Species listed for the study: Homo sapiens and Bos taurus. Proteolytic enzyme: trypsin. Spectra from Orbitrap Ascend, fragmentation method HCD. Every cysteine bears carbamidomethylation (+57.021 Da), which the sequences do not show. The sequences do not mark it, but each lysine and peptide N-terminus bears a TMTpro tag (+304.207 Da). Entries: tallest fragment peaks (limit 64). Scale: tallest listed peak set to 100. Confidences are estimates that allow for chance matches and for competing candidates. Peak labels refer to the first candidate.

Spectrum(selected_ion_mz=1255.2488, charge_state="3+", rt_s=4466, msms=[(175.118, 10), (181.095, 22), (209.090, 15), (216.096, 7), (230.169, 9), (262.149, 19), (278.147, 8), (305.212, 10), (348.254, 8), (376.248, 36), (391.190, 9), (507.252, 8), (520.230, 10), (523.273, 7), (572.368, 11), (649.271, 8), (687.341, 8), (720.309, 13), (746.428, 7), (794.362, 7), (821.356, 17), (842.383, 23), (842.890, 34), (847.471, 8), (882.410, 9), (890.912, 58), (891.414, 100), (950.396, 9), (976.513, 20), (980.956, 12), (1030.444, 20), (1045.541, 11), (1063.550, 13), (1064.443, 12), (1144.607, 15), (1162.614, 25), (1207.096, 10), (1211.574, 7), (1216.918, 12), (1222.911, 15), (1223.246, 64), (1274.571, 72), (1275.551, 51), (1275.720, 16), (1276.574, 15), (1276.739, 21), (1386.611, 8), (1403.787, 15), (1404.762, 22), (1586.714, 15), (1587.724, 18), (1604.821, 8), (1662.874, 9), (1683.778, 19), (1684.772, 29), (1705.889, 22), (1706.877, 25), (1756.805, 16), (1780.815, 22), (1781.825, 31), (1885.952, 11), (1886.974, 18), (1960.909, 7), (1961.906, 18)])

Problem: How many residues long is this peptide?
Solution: 32 amino acid residues.

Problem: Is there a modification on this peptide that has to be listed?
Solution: Yep: phosphorylation on T16.

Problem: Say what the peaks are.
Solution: 175.118 -> y1, 216.096 -> QS internal, 262.149 -> y2, 305.212 -> intact tag, 348.254 -> a1, 376.248 -> b1, 391.190 -> y3, 507.252 -> PPPSQ internal, 520.230 -> y4, 572.368 -> b3, 649.271 -> y5, 720.309 -> y6, 746.428 -> b5, 821.356 -> y7, 842.383 -> y15++, 842.890 -> y15++ isotope, 847.471 -> b6, 882.410 -> y16-NH3++, 890.912 -> y16++, 891.414 -> y16++ isotope, 950.396 -> y8, 976.513 -> b7, 980.956 -> y18-H3PO4++, 1045.541 -> b8-H2O, 1063.550 -> b8, 1064.443 -> y9, 1144.607 -> b9-H2O, 1162.614 -> b9, 1274.571 -> y11, 1586.714 -> y14, 1587.724 -> y14 isotope, 1604.821 -> b13, 1683.778 -> y15, 1684.772 -> y15 isotope, 1705.889 -> b14, 1780.815 -> y16, 1781.825 -> y16 isotope, 1885.952 -> b16-H3PO4, 1960.909 -> y18-H3PO4

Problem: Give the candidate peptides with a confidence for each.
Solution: APVSSTESVIQSNTPT(ph)PPPSQPLNETAEEESR (confidence 95%)

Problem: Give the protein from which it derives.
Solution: Echinoderm microtubule-associated protein-like 4 (EML4, Q9HC35, Homo sapiens), residues 884 to 915.

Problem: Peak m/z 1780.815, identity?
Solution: The identity of the m/z 1780.815 peak is y16: the last 16 residues (PPPSQPLNETAEEESR), charge 1+.